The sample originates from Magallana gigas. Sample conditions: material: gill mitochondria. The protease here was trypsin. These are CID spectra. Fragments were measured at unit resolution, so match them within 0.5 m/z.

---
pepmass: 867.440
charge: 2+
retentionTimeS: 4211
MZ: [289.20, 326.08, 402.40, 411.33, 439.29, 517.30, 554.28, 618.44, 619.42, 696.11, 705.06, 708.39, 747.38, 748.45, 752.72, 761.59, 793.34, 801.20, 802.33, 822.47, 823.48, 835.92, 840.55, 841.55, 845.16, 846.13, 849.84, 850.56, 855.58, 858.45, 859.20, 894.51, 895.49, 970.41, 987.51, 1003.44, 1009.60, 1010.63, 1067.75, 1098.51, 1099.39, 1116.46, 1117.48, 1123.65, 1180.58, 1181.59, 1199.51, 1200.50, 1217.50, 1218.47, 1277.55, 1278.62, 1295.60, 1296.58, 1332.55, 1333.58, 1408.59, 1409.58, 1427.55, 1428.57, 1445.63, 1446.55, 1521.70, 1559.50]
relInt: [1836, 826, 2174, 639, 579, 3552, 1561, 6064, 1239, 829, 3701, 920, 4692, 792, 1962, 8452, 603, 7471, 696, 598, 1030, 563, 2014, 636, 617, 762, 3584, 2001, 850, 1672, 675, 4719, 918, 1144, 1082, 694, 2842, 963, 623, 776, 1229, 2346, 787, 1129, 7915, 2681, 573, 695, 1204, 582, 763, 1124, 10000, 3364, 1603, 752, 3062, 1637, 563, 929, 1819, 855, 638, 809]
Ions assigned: y2 289.20, y3 402.40, y4 517.30, y5 618.44, y6 747.38, y7 894.51, y8 1009.60, y9 1123.65, y10 1180.58, y11 1295.60, y12 1408.59, y12^2 705.06, y13 1521.70, y13^2 761.59, b3 326.08, b4 439.29, b5 554.28, b8 840.55, b9 987.51, b10 1116.46, b11 1217.50, b12 1332.55, b13 1445.63, y11-H2O 1277.55, y11-NH3 1278.62, b7-NH3 708.39, b8-H2O 822.47, b8-NH3 823.48, b9-NH3 970.41, b10-H2O 1098.51, b11-H2O 1199.51, b11-NH3 1200.50, b13-H2O 1427.55, a4 411.33, prec-H2O^2 858.45, y5+i 619.42, y6+i 748.45, b8+i 841.55, y7+i 895.49, y8+i 1010.63, b10+i 1117.48, y10+i 1181.59, b11+i 1218.47, y11+i 1296.58, b12+i 1333.58, y12+i 1409.58, b13+i 1446.55
Peptide call: VLLLDGNDFETDINR
Probability: 99%
Close rivals: -
Modified residues: none
Share of listed intensity explained: 80%
Bonds covered: 12 of 14
Stretches of unproven order: V1-L2, N14-R15